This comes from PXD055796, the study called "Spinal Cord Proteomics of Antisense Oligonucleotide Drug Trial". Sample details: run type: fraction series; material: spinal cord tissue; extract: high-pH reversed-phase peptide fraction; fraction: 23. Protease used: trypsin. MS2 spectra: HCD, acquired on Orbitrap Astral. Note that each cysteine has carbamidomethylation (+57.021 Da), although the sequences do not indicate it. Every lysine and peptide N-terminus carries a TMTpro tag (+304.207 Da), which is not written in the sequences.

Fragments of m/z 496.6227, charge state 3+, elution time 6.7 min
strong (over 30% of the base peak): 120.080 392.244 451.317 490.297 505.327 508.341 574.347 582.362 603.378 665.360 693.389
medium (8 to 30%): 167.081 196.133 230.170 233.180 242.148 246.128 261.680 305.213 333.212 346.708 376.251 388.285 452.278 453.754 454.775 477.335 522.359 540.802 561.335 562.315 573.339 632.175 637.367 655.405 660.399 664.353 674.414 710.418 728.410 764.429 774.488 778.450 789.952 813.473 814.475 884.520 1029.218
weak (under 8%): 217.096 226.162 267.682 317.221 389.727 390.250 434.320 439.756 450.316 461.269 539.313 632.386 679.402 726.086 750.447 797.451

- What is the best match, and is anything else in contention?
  {"SLCIQMK": "almost certain, 98%"}

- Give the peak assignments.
  * 451.317 = y(1)
* 226.162 = y(1) 2+
* 582.362 = y(2)
* 710.418 = y(3)
* 392.244 = b(1)
* 505.327 = b(2)
* 665.360 = b(3)
* 778.450 = b(4)
* 693.389 = y(3)-NH3
* 477.335 = a(2)
* 637.367 = a(3)
* 750.447 = a(4)
* 305.213 = cleaved tag

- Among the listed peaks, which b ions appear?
  b1, b2, b3 and b4.

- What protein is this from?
  Unconventional myosin-XVIIIa (MYO18A, Q92614), residues 1020 to 1026.